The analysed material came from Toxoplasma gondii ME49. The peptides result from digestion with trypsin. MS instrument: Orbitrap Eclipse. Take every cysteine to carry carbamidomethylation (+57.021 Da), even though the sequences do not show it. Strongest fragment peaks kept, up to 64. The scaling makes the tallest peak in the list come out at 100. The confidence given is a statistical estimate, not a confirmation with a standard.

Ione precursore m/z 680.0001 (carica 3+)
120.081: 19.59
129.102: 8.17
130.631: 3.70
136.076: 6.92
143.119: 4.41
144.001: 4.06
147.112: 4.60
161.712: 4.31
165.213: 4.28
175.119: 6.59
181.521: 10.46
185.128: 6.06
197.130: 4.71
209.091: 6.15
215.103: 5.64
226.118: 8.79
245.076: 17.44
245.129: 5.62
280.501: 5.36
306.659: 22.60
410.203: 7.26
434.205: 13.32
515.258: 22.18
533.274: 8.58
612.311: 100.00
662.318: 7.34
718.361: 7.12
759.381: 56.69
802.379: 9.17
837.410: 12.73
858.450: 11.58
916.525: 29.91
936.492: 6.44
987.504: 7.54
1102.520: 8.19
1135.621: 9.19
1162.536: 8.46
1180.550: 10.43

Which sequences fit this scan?
QPPGAVESAVDEVFPPNER (prob. 99%)

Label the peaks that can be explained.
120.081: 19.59 imm. F
129.102: 8.17 none
130.631: 3.70 none
136.076: 6.92 none
143.119: 4.41 none
144.001: 4.06 none
147.112: 4.60 none
161.712: 4.31 none
165.213: 4.28 none
175.119: 6.59 y1
181.521: 10.46 none
185.128: 6.06 none
197.130: 4.71 none
209.091: 6.15 b2-NH3
215.103: 5.64 internal VD
226.118: 8.79 b2
245.076: 17.44 internal DE
245.129: 5.62 internal FP
280.501: 5.36 none
306.659: 22.60 y5²⁺
410.203: 7.26 none
434.205: 13.32 b5-NH3
515.258: 22.18 y4
533.274: 8.58 b6-NH3
612.311: 100.00 y5
662.318: 7.34 b7-NH3
718.361: 7.12 none
759.381: 56.69 y6
802.379: 9.17 none
837.410: 12.73 b9
858.450: 11.58 y7
916.525: 29.91 none
936.492: 6.44 none
987.504: 7.54 none
1102.520: 8.19 y9
1135.621: 9.19 none
1162.536: 8.46 b12-H2O
1180.550: 10.43 b12